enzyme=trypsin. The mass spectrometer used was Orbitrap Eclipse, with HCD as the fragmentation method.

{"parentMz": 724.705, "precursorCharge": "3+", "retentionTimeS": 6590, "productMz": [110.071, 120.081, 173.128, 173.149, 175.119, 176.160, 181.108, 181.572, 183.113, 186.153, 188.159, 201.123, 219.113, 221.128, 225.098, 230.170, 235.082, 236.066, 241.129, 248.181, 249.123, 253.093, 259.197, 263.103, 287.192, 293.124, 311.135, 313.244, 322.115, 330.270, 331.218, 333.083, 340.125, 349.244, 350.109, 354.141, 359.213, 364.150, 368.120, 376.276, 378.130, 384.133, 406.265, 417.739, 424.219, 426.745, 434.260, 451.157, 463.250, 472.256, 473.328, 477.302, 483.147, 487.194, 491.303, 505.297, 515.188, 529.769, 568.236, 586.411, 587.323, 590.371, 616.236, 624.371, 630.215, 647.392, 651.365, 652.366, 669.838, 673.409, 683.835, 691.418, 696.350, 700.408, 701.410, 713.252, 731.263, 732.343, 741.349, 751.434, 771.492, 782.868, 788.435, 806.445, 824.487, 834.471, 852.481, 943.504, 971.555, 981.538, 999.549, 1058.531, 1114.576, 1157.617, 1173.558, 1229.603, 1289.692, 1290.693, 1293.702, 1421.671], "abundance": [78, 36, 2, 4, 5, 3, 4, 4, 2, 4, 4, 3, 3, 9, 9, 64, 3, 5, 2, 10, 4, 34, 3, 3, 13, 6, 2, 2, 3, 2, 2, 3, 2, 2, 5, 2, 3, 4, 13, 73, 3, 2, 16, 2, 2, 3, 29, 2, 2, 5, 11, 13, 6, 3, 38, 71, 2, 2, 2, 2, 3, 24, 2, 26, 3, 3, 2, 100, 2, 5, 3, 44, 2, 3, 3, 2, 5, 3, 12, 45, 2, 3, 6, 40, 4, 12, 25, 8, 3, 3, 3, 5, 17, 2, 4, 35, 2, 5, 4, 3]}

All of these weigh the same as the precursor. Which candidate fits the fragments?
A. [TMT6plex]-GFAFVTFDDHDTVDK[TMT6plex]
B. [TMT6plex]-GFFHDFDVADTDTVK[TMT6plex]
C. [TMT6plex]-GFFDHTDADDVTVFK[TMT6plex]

[TMT6plex]-GFAFVTFDDHDTVDK[TMT6plex] (A).

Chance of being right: 99%
What each peak is:
110.07: imm. H
120.08: imm. F
173.13: int(VT-CO)
183.11: int(VT-H2O)
201.12: int(VT)
219.11: int(FA)
221.13: int(TF-CO)
225.10: int(DH-CO)
230.17: whole tag
249.12: int(TF)
253.09: int(DH)
259.20: a_1
263.10: int(FD)
287.19: b_1
354.14: int(HDT)
364.15: int(TFD)
368.12: int(DDH)
376.28: y_1
378.13: int(FDD)
406.27: a_2
434.26: b_2
463.25: y_6-H2O^2+
472.26: y_6^2+
477.30: a_3
483.15: int(DDHD)
491.30: y_2
505.30: b_3
515.19: int(FDDH)
529.77: y_7^2+
590.37: y_3
624.37: a_4
652.37: b_4
673.41: y_4-H2O
683.84: b_10^2+
691.42: y_4
732.34: b_11-H2O^2+
741.35: b_11^2+
751.43: b_5
782.87: b_12-H2O^2+
788.44: y_5-H2O
806.45: y_5
824.49: a_6
834.47: b_6-H2O
852.48: b_6
943.50: y_6
971.56: a_7
981.54: b_7-H2O
999.55: b_7
1058.53: y_7
1114.58: b_8
1173.56: y_8
1229.60: b_9
1421.67: y_10